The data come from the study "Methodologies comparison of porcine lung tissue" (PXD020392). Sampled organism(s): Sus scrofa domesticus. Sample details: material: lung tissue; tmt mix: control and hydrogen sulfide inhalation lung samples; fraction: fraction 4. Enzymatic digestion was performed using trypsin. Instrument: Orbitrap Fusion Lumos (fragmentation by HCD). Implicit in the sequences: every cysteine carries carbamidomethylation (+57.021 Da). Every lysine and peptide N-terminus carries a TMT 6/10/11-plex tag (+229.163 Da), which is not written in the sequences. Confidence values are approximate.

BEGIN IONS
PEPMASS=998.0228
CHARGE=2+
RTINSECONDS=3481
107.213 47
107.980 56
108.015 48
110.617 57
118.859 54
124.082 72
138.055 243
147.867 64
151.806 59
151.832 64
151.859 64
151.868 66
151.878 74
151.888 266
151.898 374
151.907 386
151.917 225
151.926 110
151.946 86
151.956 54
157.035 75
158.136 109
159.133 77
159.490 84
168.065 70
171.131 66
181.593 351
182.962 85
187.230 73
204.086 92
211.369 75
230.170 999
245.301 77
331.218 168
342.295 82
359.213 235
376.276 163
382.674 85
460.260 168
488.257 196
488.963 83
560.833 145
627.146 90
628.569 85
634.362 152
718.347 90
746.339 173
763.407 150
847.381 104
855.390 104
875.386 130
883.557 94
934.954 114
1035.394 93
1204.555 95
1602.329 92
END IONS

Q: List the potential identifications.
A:
1. EEEEEKEEEK, 99%

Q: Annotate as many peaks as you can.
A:
  230.170 tag ion
  331.218 a1
  359.213 b1
  376.276 y1
  460.260 a2
  488.257 b2
  560.833 y5²⁺
  634.362 y3
  718.347 a4
  746.339 b4
  763.407 y4
  875.386 b5

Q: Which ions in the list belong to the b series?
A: b1, b2, b4 and b5.

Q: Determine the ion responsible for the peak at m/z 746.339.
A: At m/z 746.339 the ion is b4, which denotes the first 4 residues (EEEE), charge 1+.